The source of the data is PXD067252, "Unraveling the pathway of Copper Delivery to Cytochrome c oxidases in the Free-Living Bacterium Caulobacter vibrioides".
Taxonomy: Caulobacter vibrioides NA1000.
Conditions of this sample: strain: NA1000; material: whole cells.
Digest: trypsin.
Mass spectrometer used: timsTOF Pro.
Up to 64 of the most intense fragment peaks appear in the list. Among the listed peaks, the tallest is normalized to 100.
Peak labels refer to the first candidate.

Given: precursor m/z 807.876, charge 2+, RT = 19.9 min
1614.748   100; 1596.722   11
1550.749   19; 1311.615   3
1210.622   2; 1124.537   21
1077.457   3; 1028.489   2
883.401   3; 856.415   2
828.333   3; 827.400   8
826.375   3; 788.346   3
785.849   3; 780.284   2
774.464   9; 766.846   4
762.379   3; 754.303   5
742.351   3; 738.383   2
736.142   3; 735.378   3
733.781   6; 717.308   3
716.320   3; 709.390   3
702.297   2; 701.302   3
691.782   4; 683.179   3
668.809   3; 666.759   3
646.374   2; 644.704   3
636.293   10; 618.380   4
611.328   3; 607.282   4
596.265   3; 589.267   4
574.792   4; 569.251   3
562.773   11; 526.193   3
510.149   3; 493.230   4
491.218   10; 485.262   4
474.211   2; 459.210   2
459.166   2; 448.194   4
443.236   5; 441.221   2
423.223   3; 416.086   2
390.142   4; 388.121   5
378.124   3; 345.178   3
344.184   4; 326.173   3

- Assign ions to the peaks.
    441.22 y3 +HER
  611.33 y5 +AV
  827.40 y7 +TD
  1124.54 y10 +PEA
  562.77 y10²⁺
  636.29 y11²⁺ +M[+15.9949]
  344.18 b3 +LTE
  491.22 b4 +M[+15.9949]
  717.31 b6 +PE
  788.35 b7 +A
  1311.62 b12
  326.17 b3-H2O
  1614.75 precursor

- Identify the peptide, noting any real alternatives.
  LTEM[+15.9949]PEATDAVHER (0.99)

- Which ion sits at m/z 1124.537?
  Peak m/z 1124.537 -> y10: the last 10 residues (PEATDAVHER), charge 1+.

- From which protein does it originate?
  histidine kinase (CCNA_00248, A0A0H3C350), residues 294 to 307.

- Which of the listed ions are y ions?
  y3, y5, y7, y10 and y11.